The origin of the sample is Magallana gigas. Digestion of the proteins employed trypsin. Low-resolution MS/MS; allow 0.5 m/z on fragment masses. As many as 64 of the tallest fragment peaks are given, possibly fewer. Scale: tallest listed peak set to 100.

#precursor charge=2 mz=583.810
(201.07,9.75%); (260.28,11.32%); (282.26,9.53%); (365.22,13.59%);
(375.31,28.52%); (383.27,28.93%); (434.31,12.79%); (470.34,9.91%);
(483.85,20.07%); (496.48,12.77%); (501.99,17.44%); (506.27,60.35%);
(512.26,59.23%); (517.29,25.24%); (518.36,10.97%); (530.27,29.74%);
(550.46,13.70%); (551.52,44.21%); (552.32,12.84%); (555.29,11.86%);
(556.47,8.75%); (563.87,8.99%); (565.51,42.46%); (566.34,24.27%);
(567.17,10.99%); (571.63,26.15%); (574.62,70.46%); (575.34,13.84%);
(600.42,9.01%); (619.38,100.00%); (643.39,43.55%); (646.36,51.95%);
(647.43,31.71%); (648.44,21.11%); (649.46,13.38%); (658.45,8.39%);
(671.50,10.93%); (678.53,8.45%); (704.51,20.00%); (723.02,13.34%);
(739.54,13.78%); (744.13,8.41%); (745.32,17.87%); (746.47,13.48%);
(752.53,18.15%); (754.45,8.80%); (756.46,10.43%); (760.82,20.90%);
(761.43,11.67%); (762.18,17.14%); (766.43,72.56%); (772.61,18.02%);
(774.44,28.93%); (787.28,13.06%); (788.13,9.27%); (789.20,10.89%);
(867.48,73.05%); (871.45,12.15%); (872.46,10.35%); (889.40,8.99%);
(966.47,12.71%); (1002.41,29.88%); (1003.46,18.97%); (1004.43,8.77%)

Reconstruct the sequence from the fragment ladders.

Precursor: m/z 583.810; charge: 2+; neutral mass: 1165.605 Da.

The y series is read from the C-terminus and starts from water plus a proton (19.018):
y2 260.28: +241.26 = a gap, perhaps K/Q + L/I
y3 375.31: +115.03 = D
y4 506.27: +130.96 = M
y5 619.38: +113.11 = L/I
y6 766.43: +147.05 = F
y7 867.48: +101.05 = T
y8 966.47: +98.99 = V
How far from the last y ion to MH+? 200.14 = a gap, perhaps A + E, or L/I + S, or T + V

These steps get as far as [200.14]VTFLMD[241.26], leaving the gaps open. L is written for L/I.

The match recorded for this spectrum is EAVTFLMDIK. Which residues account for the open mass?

EA accounts for the 200.14 gap (calc. 200.080).
IK accounts for the 241.26 gap (calc. 241.179).
Its calculated mass is 1165.605 Da, and the precursor gives 1165.605.

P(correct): 99%
Ion assignments: b(2) (201.07) | y(2) (260.28) | y(3) (375.31) | b(4)-H2O (383.27) | y(7) 2+ (434.31) | y(8) 2+ (483.85) | y(4) (506.27) | b(5)-H2O (530.27) | precursor-H2O 2+ (574.62) | y(5) (619.38) | b(6)-H2O (643.39) | y(6) (766.43) | b(7)-H2O (774.44) | y(7) (867.48) | b(8)-H2O (889.40) | y(8) (966.47)